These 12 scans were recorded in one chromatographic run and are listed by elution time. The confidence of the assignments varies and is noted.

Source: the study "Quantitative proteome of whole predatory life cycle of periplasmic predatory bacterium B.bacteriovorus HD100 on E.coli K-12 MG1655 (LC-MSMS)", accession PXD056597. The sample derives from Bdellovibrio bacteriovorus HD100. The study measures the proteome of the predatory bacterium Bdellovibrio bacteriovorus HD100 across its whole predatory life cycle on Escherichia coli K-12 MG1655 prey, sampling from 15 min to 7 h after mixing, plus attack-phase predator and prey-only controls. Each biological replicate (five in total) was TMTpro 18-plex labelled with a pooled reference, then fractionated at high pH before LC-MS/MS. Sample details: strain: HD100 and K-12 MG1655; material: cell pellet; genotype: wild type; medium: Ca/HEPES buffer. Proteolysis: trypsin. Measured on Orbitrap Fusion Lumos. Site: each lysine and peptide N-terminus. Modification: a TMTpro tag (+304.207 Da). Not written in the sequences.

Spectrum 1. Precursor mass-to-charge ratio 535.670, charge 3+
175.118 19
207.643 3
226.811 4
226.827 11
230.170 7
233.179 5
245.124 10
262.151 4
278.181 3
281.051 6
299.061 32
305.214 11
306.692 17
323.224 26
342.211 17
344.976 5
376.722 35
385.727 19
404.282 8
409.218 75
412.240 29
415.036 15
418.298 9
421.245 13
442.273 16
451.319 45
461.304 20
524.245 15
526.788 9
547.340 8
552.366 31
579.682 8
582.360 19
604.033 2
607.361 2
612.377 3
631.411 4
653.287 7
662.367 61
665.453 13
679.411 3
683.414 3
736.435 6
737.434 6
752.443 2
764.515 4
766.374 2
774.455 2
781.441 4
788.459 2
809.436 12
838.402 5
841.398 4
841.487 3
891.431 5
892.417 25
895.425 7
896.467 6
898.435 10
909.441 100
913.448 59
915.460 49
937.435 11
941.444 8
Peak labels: 451.319 -> y1, 552.366 -> y2, 665.453 -> y3, 764.515 -> y4, 442.273 -> b1, 278.181 -> b2²⁺, 612.377 -> b3, 306.692 -> b3²⁺, 683.414 -> b4, 342.211 -> b4²⁺, 385.727 -> b5²⁺, 841.487 -> b6, 421.245 -> b6²⁺, 752.443 -> b5-H2O, 376.722 -> b5-H2O²⁺, 412.240 -> b6-H2O²⁺, 305.214 -> intact tag
Top hit: HLGASAVITK
Match confidence: 99%
Theoretical neutral mass: 1603.9907 Da
Order taken from the database: none

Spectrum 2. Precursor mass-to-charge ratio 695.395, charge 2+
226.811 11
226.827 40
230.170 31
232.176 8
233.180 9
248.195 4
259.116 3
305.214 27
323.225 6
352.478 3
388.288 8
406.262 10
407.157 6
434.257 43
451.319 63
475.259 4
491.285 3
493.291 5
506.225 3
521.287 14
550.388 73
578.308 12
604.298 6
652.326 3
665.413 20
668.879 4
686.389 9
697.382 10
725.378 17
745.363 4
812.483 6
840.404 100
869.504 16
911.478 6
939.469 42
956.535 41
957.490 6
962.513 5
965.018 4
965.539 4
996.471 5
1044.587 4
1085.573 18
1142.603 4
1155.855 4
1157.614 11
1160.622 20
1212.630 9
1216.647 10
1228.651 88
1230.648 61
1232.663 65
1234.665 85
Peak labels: 451.319 -> y1, 550.388 -> y2, 665.413 -> y3, 812.483 -> y4, 869.504 -> y5, 956.535 -> y6, 434.257 -> b1, 521.287 -> b2, 578.308 -> b3, 725.378 -> b4, 840.404 -> b5, 939.469 -> b6, 406.262 -> a1, 493.291 -> a2, 697.382 -> a4, 911.478 -> a6, 686.389 -> precursor-H2O²⁺, 407.157 -> int SGFD, 305.214 -> intact tag
Top hit: ESGFDVK
Match confidence: 99%
Theoretical neutral mass: 1388.7797 Da
Order taken from the database: none

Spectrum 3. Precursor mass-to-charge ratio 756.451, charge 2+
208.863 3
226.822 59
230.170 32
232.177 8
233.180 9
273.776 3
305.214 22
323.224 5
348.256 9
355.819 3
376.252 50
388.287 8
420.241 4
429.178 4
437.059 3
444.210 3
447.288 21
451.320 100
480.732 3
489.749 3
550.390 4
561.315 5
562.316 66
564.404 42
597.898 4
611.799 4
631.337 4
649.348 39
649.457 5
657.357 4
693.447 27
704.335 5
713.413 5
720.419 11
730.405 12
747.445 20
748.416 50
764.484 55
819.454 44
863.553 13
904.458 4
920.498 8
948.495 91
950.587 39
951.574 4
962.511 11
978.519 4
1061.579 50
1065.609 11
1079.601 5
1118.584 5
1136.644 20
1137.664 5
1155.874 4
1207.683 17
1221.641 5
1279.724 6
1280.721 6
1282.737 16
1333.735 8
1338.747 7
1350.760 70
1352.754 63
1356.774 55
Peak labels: 451.320 -> y1, 564.404 -> y2, 693.447 -> y3, 764.484 -> y4, 863.553 -> y5, 950.587 -> y6, 1065.609 -> y7, 1136.644 -> y8, 376.252 -> b1, 447.288 -> b2, 562.316 -> b3, 649.348 -> b4, 748.416 -> b5, 819.454 -> b6, 948.495 -> b7, 1061.579 -> b8, 631.337 -> b4-H2O, 730.405 -> b5-H2O, 348.256 -> a1, 720.419 -> a5, 920.498 -> a7, 747.445 -> precursor-H2O²⁺, 305.214 -> intact tag
Top hit: AADSVAEIK
Match confidence: 99%
Theoretical neutral mass: 1510.8852 Da
Order taken from the database: none

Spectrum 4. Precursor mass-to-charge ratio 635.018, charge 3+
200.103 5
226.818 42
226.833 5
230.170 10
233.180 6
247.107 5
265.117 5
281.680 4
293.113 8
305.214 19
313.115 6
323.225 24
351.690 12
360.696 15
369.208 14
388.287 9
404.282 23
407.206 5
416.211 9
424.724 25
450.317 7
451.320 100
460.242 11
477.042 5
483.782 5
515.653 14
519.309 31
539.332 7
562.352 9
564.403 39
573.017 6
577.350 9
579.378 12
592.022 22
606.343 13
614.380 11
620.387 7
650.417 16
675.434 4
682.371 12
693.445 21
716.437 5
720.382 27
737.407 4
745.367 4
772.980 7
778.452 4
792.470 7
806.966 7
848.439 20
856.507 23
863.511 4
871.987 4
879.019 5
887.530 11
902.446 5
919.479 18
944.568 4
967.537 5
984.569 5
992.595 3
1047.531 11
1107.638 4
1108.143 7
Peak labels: 451.320 -> y1, 564.403 -> y2, 693.445 -> y3, 856.507 -> y4, 984.569 -> y5, 404.282 -> b1, 519.309 -> b2, 606.343 -> b3, 720.382 -> b4, 848.439 -> b5, 919.479 -> b6, 1047.531 -> b7, 675.434 -> y3-H2O, 967.537 -> y5-NH3, 483.782 -> y5-H2O²⁺, 902.446 -> b6-NH3, 200.103 -> int QA, 265.117 -> int YE-CO, 293.113 -> int YE, 305.214 -> intact tag
Top hit: VDSNQAQYELK
Match confidence: 99%
Theoretical neutral mass: 1902.0344 Da
Order taken from the database: none

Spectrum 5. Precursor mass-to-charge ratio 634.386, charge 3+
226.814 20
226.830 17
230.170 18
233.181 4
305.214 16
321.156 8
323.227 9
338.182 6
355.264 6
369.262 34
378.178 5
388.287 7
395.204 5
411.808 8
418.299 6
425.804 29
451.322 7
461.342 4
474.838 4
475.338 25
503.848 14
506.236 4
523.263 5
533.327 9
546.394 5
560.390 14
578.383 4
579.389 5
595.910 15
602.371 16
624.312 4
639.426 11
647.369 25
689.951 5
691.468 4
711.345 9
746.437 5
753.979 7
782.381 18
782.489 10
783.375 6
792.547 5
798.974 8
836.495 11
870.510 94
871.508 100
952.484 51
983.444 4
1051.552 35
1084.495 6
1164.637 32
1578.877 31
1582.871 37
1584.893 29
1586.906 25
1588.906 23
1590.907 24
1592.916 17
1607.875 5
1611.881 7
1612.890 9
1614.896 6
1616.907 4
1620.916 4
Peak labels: 338.182 -> y2, 395.204 -> y3, 523.263 -> y4, 624.312 -> y5, 711.345 -> y6, 782.381 -> y7, 952.484 -> y9, 1051.552 -> y10, 1164.637 -> y11, 369.262 -> b1²⁺, 425.804 -> b2²⁺, 475.338 -> b3²⁺, 503.848 -> b4²⁺, 560.390 -> b5²⁺, 595.910 -> b6²⁺, 639.426 -> b7²⁺, 689.951 -> b8²⁺, 753.979 -> b9²⁺, 782.489 -> b10²⁺, 321.156 -> y2-NH3, 378.178 -> y3-NH3, 506.236 -> y4-NH3, 305.214 -> intact tag
Top hit: KIVGLASTQGYR
Match confidence: 99%
Theoretical neutral mass: 1900.1391 Da
Order taken from the database: Y11-R12

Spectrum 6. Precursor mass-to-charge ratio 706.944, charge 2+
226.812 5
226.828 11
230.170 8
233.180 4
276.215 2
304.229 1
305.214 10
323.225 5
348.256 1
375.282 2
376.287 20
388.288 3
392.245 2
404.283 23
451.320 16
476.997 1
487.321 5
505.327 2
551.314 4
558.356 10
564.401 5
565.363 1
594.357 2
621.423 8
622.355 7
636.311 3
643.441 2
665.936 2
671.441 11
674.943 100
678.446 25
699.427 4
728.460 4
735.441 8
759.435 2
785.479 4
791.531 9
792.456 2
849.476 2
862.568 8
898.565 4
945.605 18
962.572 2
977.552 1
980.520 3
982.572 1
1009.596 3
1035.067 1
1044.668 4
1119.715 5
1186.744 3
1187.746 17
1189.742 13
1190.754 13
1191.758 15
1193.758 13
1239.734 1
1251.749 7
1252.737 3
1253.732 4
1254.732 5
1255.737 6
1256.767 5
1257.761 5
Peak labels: 451.320 -> y1, 564.401 -> y2, 621.423 -> y3, 678.446 -> y4, 791.531 -> y5, 862.568 -> y6, 1009.596 -> y7, 404.283 -> b1, 551.314 -> b2, 622.355 -> b3, 735.441 -> b4, 792.456 -> b5, 849.476 -> b6, 962.572 -> b7, 945.605 -> y7-CH4SO, 487.321 -> b2-CH4SO, 558.356 -> b3-CH4SO, 671.441 -> b4-CH4SO, 728.460 -> b5-CH4SO, 785.479 -> b6-CH4SO, 898.565 -> b7-CH4SO, 376.287 -> a1, 594.357 -> a3, 674.943 -> precursor-CH4SO²⁺, 305.214 -> intact tag
Top hit: VM[Oxidation]AIGGLK
Match confidence: 99%
Theoretical neutral mass: 1411.8718 Da
Order taken from the database: none

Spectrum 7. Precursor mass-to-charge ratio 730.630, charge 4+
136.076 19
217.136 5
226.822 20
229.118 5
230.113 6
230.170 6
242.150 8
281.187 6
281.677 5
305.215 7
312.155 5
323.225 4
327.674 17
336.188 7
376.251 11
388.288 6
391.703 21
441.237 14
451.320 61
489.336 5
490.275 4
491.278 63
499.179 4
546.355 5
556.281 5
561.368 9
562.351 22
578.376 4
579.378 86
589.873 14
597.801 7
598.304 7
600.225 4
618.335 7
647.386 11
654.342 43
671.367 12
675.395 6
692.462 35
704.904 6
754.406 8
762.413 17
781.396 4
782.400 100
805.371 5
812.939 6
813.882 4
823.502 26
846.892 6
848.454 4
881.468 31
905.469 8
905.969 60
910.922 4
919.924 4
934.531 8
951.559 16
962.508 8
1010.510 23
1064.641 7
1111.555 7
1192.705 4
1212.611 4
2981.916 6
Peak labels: 451.320 -> y1, 579.378 -> y2, 692.462 -> y3, 823.502 -> y4, 951.559 -> y5, 1064.641 -> y6, 1192.705 -> y7, 376.251 -> b1, 491.278 -> b2, 654.342 -> b3, 782.400 -> b4, 881.468 -> b5, 1010.510 -> b6, 1111.555 -> b7, 1212.611 -> b8, 561.368 -> y2-H2O, 562.351 -> y2-NH3, 281.677 -> y2-NH3²⁺, 934.531 -> y5-NH3, 754.406 -> a4, 229.118 -> int VE, 230.113 -> int TQ, 242.150 -> int QL, 136.076 -> Y immonium, 305.215 -> intact tag
Top hit: ADYQVETTGNNETQLQMIQK
Match confidence: 99%
Theoretical neutral mass: 2918.4941 Da
Order taken from the database: G9-T13

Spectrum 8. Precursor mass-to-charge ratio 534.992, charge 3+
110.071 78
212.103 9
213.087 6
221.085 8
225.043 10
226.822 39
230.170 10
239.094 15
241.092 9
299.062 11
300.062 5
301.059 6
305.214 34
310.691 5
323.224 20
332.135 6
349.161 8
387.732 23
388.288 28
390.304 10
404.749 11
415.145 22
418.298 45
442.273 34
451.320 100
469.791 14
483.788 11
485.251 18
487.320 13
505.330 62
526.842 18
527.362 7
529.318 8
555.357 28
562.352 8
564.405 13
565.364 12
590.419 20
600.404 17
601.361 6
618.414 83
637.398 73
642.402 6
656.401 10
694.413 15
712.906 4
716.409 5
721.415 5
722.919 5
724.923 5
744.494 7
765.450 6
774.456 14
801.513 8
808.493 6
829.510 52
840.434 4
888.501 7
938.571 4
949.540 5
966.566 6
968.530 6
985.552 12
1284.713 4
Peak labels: 451.320 -> y1, 637.398 -> y2, 774.456 -> y3, 387.732 -> y3²⁺, 888.501 -> y4, 985.552 -> y5, 418.298 -> b1, 505.330 -> b2, 618.414 -> b3, 829.510 -> b5, 966.566 -> b6, 483.788 -> b6²⁺, 310.691 -> y2-NH3²⁺, 968.530 -> y5-NH3, 487.320 -> b2-H2O, 600.404 -> b3-H2O, 949.540 -> b6-NH3, 390.304 -> a1, 590.419 -> a3, 801.513 -> a5, 938.571 -> a6, 529.318 -> precursor-NH3³⁺, 212.103 -> int PN, 349.161 -> int PNH, 110.071 -> H immonium, 305.214 -> intact tag
Top hit: LSLPNHWK
Match confidence: 99%
Theoretical neutral mass: 1601.9539 Da
Order taken from the database: none

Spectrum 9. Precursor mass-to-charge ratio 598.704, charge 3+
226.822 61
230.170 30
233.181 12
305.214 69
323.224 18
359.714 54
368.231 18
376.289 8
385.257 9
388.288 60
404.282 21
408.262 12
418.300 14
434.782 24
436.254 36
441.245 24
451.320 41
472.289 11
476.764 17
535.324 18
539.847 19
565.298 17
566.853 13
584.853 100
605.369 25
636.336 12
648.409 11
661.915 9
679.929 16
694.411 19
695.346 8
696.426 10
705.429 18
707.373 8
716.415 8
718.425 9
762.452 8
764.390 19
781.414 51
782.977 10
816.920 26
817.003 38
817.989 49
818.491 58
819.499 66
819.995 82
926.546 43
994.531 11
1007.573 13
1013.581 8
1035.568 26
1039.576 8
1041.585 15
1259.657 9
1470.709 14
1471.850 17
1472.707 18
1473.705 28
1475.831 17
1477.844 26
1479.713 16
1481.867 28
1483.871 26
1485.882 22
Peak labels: 385.257 -> y3, 472.289 -> y4, 716.415 -> y6, 926.546 -> y8, 679.929 -> y9²⁺, 436.254 -> b1, 434.782 -> b2²⁺, 539.847 -> b4²⁺, 605.369 -> b5²⁺, 661.915 -> b6²⁺, 705.429 -> b7²⁺, 368.231 -> y3-NH3, 696.426 -> b7-H2O²⁺, 408.262 -> a1, 305.214 -> intact tag
Top hit: MKPLMISPIR
Match confidence: 99%
Theoretical neutral mass: 1793.0916 Da
Order taken from the database: P3-L4, P8-R10

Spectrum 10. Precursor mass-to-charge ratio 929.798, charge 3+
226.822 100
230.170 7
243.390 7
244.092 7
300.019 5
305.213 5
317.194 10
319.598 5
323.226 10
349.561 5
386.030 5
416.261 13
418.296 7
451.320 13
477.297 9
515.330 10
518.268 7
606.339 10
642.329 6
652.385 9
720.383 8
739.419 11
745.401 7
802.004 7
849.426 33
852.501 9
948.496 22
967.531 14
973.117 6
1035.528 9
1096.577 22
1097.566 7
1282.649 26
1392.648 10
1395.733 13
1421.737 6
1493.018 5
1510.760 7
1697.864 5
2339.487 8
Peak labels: 317.194 -> y3, 416.261 -> y4, 515.330 -> y5, 652.385 -> y6, 739.419 -> y7, 852.501 -> y8, 967.531 -> y9, 1096.577 -> y10, 1282.649 -> y11, 1395.733 -> y12, 1510.760 -> y13, 477.297 -> b2, 606.339 -> b3, 720.383 -> b5, 849.426 -> b6, 948.496 -> b7, 1035.528 -> b8, 1392.648 -> b11, 244.092 -> int QD, 305.213 -> intact tag
Top hit: TAEGGEVSNQDIWEDLSHVVAAR
Match confidence: 99%
Theoretical neutral mass: 2786.3796 Da
Order taken from the database: T1-A2, N9-Q10, A21-R23

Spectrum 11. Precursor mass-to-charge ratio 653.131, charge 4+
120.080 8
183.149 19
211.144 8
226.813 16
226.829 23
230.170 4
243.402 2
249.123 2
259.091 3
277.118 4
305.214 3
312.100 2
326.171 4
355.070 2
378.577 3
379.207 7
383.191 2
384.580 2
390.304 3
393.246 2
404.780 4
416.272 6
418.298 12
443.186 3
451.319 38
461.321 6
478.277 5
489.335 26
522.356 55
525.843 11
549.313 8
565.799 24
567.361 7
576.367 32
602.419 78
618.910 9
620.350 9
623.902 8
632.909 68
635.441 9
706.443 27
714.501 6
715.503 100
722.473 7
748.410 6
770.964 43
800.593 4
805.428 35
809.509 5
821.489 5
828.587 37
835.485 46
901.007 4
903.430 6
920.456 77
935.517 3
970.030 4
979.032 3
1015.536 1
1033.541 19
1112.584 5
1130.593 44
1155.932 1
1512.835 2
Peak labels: 451.319 -> y1, 522.356 -> y2, 635.441 -> y3, 722.473 -> y4, 809.509 -> y5, 404.780 -> b2²⁺, 461.321 -> b3²⁺, 525.843 -> b4²⁺, 576.367 -> b5²⁺, 632.909 -> b6²⁺, 706.443 -> b7²⁺, 770.964 -> b8²⁺, 835.485 -> b9²⁺, 901.007 -> b10²⁺, 567.361 -> b5-H2O²⁺, 623.902 -> b6-H2O²⁺, 935.517 -> b11-H2O²⁺, 979.032 -> b12-H2O²⁺, 120.080 -> F immonium, 305.214 -> intact tag
Top hit: AKLETLFEEMSSLAK
Match confidence: 99%
Theoretical neutral mass: 2608.4968 Da
Order taken from the database: A1-K2
Further peaks fit a co-eluting peptide: IALLLPLNGQAAVFGR (3+, m/z 653.07): 379.207 -> y3, 478.277 -> y4, 489.335 -> b2, 549.313 -> y5, 602.419 -> b3, 620.350 -> y6, 715.503 -> b4, 748.410 -> y7, 805.428 -> y8, 828.587 -> b5

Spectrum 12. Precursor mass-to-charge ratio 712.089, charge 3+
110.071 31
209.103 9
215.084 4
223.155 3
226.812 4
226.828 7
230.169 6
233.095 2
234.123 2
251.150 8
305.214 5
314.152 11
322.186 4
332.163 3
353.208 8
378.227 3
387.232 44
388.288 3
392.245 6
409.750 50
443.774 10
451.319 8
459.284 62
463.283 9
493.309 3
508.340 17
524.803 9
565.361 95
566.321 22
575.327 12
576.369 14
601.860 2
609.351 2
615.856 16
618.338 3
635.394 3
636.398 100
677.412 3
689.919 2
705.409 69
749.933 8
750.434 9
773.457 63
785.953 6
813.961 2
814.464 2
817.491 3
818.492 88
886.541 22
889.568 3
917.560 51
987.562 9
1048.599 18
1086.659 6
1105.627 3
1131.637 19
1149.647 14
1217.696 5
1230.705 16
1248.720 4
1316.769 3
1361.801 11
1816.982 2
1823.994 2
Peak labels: 451.319 -> y1, 508.340 -> y2, 565.361 -> y3, 636.398 -> y4, 773.457 -> y5, 387.232 -> y5²⁺, 886.541 -> y6, 443.774 -> y6²⁺, 493.309 -> y7²⁺, 1086.659 -> y8, 1217.696 -> y9, 609.351 -> y9²⁺, 1316.769 -> y10, 392.245 -> b1, 463.283 -> b2, 576.369 -> b3, 705.409 -> b4, 818.492 -> b5, 917.560 -> b6, 1048.599 -> b7, 1149.647 -> b8, 1248.720 -> b9, 1361.801 -> b10, 749.933 -> b11²⁺, 813.961 -> b13²⁺, 1131.637 -> b8-H2O, 1230.705 -> b9-H2O, 677.412 -> a4, 889.568 -> a6, 209.103 -> int HA, 215.084 -> int MT-H2O, 223.155 -> int LH-CO, 233.095 -> int MT, 251.150 -> int LH, 314.152 -> int VMT-H2O, 322.186 -> int LHA, 332.163 -> int VMT, 110.071 -> H immonium, 305.214 -> intact tag, 750.434 -> b11²⁺ 13C, 814.464 -> b13²⁺ 13C
Top hit: SALELVMTVLHAGGK
Match confidence: 50%
Other candidates: SALEIVMTVLHAGGK, 50%